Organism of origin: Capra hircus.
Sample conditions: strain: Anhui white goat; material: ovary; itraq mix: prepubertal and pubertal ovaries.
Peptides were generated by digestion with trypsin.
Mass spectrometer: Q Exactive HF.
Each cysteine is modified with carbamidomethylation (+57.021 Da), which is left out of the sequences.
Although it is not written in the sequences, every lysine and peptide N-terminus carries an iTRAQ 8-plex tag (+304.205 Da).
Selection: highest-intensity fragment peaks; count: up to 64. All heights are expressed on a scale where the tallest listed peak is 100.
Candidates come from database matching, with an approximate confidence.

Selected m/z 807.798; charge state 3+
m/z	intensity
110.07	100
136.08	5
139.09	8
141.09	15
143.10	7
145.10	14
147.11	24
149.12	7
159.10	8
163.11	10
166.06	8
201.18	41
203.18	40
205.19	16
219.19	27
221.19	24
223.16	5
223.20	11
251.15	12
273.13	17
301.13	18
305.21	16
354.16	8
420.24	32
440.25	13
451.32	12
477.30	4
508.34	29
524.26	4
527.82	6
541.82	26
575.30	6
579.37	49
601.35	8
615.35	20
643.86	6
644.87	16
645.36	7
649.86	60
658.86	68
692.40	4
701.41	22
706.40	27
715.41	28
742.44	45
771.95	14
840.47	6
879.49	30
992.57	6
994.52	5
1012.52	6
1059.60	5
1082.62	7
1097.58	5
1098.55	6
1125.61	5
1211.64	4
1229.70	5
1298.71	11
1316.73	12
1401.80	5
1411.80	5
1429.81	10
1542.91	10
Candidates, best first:
1. DKTEFSIIHYAGK (99%)
Modified residues: only the fixed ones
Matched intensity: 65%
Source protein: Myosin-11 (MYH11, A0A452E5B5)
Precursor neutral mass: 2420.372 Da
Ions assigned:
110.07 H immonium
136.08 Y immonium
223.16 int(IH-CO)
251.15 int(IH)
273.13 int(HY-CO)
301.13 int(HY)
305.21 cleaved tag
420.24 b1
440.25 y5²⁺
451.32 y1
477.30 b3²⁺
508.34 y2
541.82 b4²⁺
579.37 y3
615.35 b5²⁺
649.86 b6-H2O²⁺
658.86 b6²⁺
706.40 b7-H2O²⁺
715.41 b7²⁺
742.44 y4
771.95 b8²⁺
840.47 b9²⁺
879.49 y5
992.57 y6
1082.62 b4
1229.70 b5
1298.71 b6-H2O
1316.73 b6
1401.80 a7
1411.80 b7-H2O
1429.81 b7
1542.91 b8